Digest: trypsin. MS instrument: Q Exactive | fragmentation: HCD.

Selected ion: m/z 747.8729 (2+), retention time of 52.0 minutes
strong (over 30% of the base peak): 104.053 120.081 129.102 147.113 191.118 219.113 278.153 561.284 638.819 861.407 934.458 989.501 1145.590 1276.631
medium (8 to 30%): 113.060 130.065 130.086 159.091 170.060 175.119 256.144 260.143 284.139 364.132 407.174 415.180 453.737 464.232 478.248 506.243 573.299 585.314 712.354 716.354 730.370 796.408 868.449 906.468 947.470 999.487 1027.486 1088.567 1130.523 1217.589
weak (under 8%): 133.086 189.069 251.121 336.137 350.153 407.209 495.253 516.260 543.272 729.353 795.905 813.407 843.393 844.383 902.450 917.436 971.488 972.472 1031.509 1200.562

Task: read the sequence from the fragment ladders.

The precursor at m/z 747.8729, charge 2+, has a neutral mass of 1493.731 Da.

The y ladder begins at 19.018 (water plus a proton) and is read from the C-terminus:
y1 147.113: +128.095 = K
y2 278.153: +131.040 = M
y3 464.232: +186.079 = W
y4 561.284: +97.052 = P
y6 861.407: +300.123 = tentatively H + Y, or N + W, order unknown
y7 989.501: +128.094 = K
y8 1088.567: +99.066 = V
y9 1145.590: +57.023 = G
y10 1276.631: +131.041 = M
Delta mass, final y ion to intact peptide (MH+): 218.11 = tentatively A + F, order unknown

b series, reading in from the N-terminus, initial value a proton (1.007):
b2 219.113: +218.106 = tentatively A + F, order unknown
b3 350.153: +131.040 = M
b4 407.174: +57.021 = G
b5 506.243: +99.069 = V
b ion 934.458: +428.215 = a stretch of undetermined residues
b ion 1031.509: +97.051 = P
b ion 1217.589: +186.080 = W
The gap from the last b ion to the whole peptide (MH+, less water) is 259.14, which corresponds to tentatively K + M, order unknown

From these steps alone: <gap 218.106>MGVK<gap 300.123>PWMK.

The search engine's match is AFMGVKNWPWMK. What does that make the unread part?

218.106: AF, 218.106 by calculation
300.123: NW, 300.122 by calculation
Total: 1493.731 Da calculated, 1493.731 Da from the precursor.

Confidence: confident, 99%
Peak identities:
147.113,y1
278.153,y2
464.232,y3
561.284,y4
861.407,y6
989.501,y7
495.253,y7++
1088.567,y8
1145.590,y9
573.299,y9++
1276.631,y10
638.819,y10++
712.354,y11++
219.113,b2
350.153,b3
407.174,b4
506.243,b5
934.458,b8
1031.509,b9
516.260,b9++
1217.589,b10
129.102,y1-H2O
130.086,y1-NH3
260.143,y2-H2O
543.272,y4-H2O
844.383,y6-NH3
972.472,y7-NH3
730.370,b7-H2O
917.436,b8-NH3
1200.562,b10-NH3
191.118,a2
478.248,a5
906.468,a8
189.069,int(MG)
256.144,int(WP-CO)
284.139,int(WP)
336.137,int(FMG)
415.180,int(PWM)
104.053,imm M
120.081,imm F
159.091,imm W